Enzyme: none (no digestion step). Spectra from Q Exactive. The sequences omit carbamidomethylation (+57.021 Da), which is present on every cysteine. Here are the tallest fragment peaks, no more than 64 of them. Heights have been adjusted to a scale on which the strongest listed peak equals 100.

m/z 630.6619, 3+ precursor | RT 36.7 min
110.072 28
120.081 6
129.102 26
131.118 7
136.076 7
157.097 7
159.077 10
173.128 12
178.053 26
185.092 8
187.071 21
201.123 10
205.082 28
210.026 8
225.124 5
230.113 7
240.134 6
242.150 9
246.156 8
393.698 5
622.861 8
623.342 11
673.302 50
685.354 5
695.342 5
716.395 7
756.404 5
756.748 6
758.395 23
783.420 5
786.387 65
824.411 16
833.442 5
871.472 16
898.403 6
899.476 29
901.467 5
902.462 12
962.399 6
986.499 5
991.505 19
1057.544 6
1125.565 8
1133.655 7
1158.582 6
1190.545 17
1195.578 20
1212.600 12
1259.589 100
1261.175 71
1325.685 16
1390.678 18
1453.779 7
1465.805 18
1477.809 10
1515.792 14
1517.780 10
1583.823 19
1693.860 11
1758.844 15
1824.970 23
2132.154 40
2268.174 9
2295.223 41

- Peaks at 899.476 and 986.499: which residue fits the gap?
  The difference is 87.023, which corresponds to serine (S), residue mass 87.032.

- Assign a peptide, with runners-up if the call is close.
  TWRNDLISATKTQVADA
P(correct): 0.99

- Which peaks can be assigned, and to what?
  786.39 is b6; 673.30 is b5; 899.48 is b7; 205.08 is y2; 758.40 is b13²⁺; 187.07 is y2-H2O; 991.51 is y10; 871.47 is a7; 1515.79 is b13; 1057.54 is b9; 1158.58 is b10; 685.35 is b12-H2O²⁺; 986.50 is b8; 393.70 is b6²⁺; 833.44 is y8

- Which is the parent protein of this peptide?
  Inter-alpha-trypsin inhibitor heavy chain H2 (ITIH2, P19823), residues 357 to 373.

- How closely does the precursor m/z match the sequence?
  We calculate m/z 630.6620, so the error is -0.2 ppm.

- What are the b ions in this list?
  b5, b6, b7, b8, b9, b10 and b13.